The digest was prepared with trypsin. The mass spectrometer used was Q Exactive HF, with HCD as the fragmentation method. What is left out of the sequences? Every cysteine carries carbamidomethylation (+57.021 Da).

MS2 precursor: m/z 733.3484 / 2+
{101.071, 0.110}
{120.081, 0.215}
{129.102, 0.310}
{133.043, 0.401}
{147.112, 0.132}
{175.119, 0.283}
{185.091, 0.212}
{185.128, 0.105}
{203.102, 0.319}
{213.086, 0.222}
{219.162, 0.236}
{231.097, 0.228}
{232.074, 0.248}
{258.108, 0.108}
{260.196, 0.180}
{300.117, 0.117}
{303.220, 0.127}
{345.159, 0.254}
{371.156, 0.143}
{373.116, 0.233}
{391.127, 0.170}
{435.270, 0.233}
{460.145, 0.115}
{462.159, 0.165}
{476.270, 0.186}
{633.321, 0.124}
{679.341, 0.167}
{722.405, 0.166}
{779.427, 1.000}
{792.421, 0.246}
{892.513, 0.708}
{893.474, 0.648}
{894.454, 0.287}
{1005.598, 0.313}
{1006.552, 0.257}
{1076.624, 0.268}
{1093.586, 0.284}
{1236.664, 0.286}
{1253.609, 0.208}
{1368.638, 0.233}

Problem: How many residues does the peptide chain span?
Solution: 12 residues in total.

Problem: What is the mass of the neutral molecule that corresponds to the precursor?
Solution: Computed: 1464.682 Da. Method: (m/z − 1.00728) × 2.

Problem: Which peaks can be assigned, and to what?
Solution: {"893.474": "y7", "133.043": "immonium C(cam)", "1093.586": "y9", "175.119": "y1", "1006.552": "y8", "792.421": "y6", "1368.638": "y11", "373.116": "b3", "435.270": "y3", "213.086": "b2", "120.081": "immonium F", "185.091": "a2", "1253.609": "y10", "679.341": "y5", "460.145": "b4"}

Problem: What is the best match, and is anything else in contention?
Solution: {"PDCSLTLEDFLR": "very strong"}

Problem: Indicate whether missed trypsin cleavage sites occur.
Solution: No missed sites.

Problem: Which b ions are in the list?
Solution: b2, b3 and b4.

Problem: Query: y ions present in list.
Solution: y1, y3, y5, y6, y7, y8, y9, y10 and y11.

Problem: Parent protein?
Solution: PHD finger protein 24 (PHF24, Q9UPV7), residues 214 to 225.